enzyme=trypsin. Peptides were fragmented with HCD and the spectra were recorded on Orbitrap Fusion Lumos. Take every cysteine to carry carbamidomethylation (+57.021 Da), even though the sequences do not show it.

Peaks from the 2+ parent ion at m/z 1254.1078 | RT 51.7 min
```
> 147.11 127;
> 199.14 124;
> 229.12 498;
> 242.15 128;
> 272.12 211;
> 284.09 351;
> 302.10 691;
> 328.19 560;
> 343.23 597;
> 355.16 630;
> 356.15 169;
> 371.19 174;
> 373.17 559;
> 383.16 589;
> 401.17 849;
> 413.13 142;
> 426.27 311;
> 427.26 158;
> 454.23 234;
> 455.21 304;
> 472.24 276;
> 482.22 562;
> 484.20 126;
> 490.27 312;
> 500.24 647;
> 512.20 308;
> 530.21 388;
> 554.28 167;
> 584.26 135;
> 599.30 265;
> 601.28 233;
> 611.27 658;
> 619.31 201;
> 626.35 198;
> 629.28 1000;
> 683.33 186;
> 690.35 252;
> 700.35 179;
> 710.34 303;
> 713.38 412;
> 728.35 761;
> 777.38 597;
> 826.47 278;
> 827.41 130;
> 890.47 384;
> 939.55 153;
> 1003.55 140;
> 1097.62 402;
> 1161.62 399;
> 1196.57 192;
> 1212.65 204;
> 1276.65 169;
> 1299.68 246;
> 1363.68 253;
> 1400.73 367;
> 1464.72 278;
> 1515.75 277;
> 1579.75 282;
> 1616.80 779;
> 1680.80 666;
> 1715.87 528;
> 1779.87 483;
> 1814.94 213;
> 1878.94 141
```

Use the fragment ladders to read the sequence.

With m/z 1254.1078 and charge 2+, the precursor has a neutral mass of 2506.201 Da.

Reading the y ions from the C-terminus, with water plus a proton (19.018) as the start:
y1 147.11: +128.09 = K
y3 343.23: +196.12 = a gap consistent with P + V
y4 490.27: +147.04 = M(+15.99)
y5 619.31: +129.04 = E
y6 690.35: +71.04 = A
y7 777.38: +87.03 = S
y8 890.47: +113.09 = L/I
y9 1003.55: +113.08 = L/I
y11 1161.62: +158.07 = a gap consistent with A + S, or G + T
y12 1276.65: +115.03 = D
y13 1363.68: +87.03 = S
y14 1464.72: +101.04 = T
y15 1579.75: +115.03 = D
y16 1680.80: +101.05 = T
y17 1779.87: +99.07 = V
y18 1878.94: +99.07 = V
MH+ - last y ion: 628.27 = unidentified residues

b series read N-terminus first; origin at a proton (1.007):
b? 302.10: +301.09 = a gap consistent with D + W
b? 401.17: +99.07 = V
b? 500.24: +99.07 = V
b? 629.28: +129.04 = E
b? 728.35: +99.07 = V
b? 827.41: +99.06 = V

That gives [301.09]VVEVVTDTSD[158.07]LLSAEM(+15.99)[196.12]K; these steps do not settle the rest. Read L as L or I.

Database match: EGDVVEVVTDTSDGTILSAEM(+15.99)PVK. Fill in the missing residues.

The gap of 301.09 is EGD, calculated 301.091.
The gap of 158.07 is GT, calculated 158.069.
The gap of 196.12 is PV, calculated 196.121.
Calculated mass 2506.200 Da; observed 2506.201 Da.

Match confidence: firm, 99%
Interpreted peaks: 629.28 is b6, 401.17 is b4, 1616.80 is y16-CH4SO, 728.35 is b7, 302.10 is b3, 1680.80 is y16, 611.27 is b6-H2O, 500.24 is b5, 343.23 is y3, 777.38 is y7, 383.16 is b4-H2O, 482.22 is b5-H2O, 328.19 is internal VVE, 373.17 is a4, 1715.87 is y17-CH4SO, 229.12 is internal VE, 1779.87 is y17, 713.38 is y7-CH4SO, 1097.62 is y11-CH4SO, 1161.62 is y11, 890.47 is y8, 1400.73 is y14-CH4SO, 284.09 is b3-H2O, 490.27 is y4, 426.27 is y4-CH4SO, 710.34 is b7-H2O, 1579.75 is y15, 826.47 is y8-CH4SO, 1464.72 is y14, 1515.75 is y15-CH4SO, 472.24 is a5, 1363.68 is y13, 690.35 is y6, 1299.68 is y13-CH4SO, 601.28 is a6, 1814.94 is y18-CH4SO, 272.12 is internal GDV, 1212.65 is y12-CH4SO, 619.31 is y5, 626.35 is y6-CH4SO, 700.35 is a7, 371.19 is internal GDVV, 1276.65 is y12, 427.26 is internal VVEV, 939.55 is y9-CH4SO, 1878.94 is y18, 1003.55 is y9, 827.41 is b8, 147.11 is y1, 199.14 is internal VV